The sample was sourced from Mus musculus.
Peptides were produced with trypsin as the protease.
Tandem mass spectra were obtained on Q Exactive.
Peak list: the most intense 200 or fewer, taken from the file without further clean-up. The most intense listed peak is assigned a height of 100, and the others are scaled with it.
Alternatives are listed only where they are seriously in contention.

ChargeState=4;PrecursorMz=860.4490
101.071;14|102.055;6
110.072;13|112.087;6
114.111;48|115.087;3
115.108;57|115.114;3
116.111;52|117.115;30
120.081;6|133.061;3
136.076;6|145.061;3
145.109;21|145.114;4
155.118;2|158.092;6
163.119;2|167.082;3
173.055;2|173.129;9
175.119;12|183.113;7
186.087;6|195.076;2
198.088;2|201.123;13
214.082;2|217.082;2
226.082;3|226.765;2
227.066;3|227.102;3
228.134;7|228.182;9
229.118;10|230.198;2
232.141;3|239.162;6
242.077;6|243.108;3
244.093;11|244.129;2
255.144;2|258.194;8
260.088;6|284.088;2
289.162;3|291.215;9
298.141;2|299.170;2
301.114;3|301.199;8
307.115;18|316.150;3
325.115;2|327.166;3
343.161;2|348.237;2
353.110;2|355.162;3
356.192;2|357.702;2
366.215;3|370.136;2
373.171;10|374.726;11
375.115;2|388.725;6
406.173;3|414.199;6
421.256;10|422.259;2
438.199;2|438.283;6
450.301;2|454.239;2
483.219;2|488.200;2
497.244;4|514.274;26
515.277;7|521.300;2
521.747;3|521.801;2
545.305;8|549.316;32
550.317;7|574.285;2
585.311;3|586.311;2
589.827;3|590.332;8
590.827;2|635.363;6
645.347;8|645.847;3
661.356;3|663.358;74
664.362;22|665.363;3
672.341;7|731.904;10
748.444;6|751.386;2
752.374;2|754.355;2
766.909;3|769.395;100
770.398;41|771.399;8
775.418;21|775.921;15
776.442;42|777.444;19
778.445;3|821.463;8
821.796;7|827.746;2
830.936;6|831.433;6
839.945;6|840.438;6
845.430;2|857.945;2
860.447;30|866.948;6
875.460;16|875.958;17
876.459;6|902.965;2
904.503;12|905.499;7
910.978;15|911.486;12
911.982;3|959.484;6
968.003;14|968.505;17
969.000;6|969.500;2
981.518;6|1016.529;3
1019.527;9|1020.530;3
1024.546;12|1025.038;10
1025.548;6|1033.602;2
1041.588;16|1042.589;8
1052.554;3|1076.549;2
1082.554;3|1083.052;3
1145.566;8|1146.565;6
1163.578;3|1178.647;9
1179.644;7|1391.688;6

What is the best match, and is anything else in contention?
[iTRAQ4plex]-IYQNIQDGSLDLNAAESGVQHK[iTRAQ4plex]PSAPQGGR
ID confidence: almost certain

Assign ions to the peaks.
175.119 y1, 232.141 y2, 289.162 y3, 514.274 y5, 585.311 y6, 672.341 y7, 769.395 y8, 1041.588 y9, 521.300 y9²⁺, 1178.647 y10, 589.827 y10²⁺, 731.904 y13²⁺, 775.418 y14²⁺, 839.945 y15²⁺, 875.460 y16²⁺, 910.978 y17²⁺, 968.003 y18²⁺, 1024.546 y19²⁺, 258.194 b1, 421.256 b2, 549.316 b3, 663.358 b4, 776.442 b5, 904.503 b6, 1019.527 b7, 1076.549 b8, 1163.578 b9, 1391.688 b11, 158.092 y1-NH3, 497.244 y5-NH3, 751.386 y8-H2O, 752.374 y8-NH3, 766.909 y14-NH3²⁺, 830.936 y15-H2O²⁺, 866.948 y16-NH3²⁺, 959.484 y18-NH3²⁺, 645.347 b4-H2O, 1145.566 b9-H2O, 230.198 a1, 635.363 a4, 748.444 a5, 860.447 precursor⁴⁺, 145.061 internal-GS, 173.055 internal-DG, 173.129 internal-SL-CO, 183.113 internal-SL-H2O, 186.087 internal-NA, 201.123 internal-SL, 217.082 internal-ES, 228.134 internal-NI, 229.118 internal-LD, 242.077 internal-DGS-H2O, 243.108 internal-QN, 244.093 internal-QD, 244.129 internal-SGV, 260.088 internal-DGS, 298.141 internal-SLD-H2O, 299.170 internal-LNA, 301.114 internal-QDG, 316.150 internal-SLD, 343.161 internal-DLN, 356.192 internal-QNI, 373.171 internal-DGSL, 406.173 internal-YQN, 414.199 internal-IQDG, 101.071 Imm-Q, 102.055 Imm-E, 110.072 Imm-H, 112.087 Imm-R-NH3, 136.076 Imm-Y, 145.109 cleaved tag, 114.111 tag reporter, 115.108 tag reporter, 115.114 tag reporter, 116.111 tag reporter, 117.115 tag reporter, 422.259 b2 isotope, 515.277 y5 isotope, 521.801 y9²⁺ isotope, 550.317 b3 isotope, 586.311 y6 isotope, 664.362 b4 isotope, 665.363 b4 2nd isotope, 770.398 y8 isotope, 771.399 y8 2nd isotope, 775.921 y14²⁺ isotope, 777.444 b5 isotope, 778.445 b5 2nd isotope, 831.433 y15-H2O²⁺ isotope, 875.958 y16²⁺ isotope, 876.459 y16²⁺ 2nd isotope, 905.499 b6 isotope, 911.486 y17²⁺ isotope, 911.982 y17²⁺ 2nd isotope, 968.505 y18²⁺ isotope, 969.000 y18²⁺ 2nd isotope, 969.500 y18²⁺ 3rd isotope, 1020.530 b7 isotope, 1025.038 y19²⁺ isotope, 1025.548 y19²⁺ 2nd isotope, 1042.589 y9 isotope, 1146.565 b9-H2O isotope, 1179.644 y10 isotope

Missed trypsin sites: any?
No missed cleavages.

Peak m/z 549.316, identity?
m/z 549.316 is labelled b3, which refers to the first 3 residues (IYQ), charge 1+.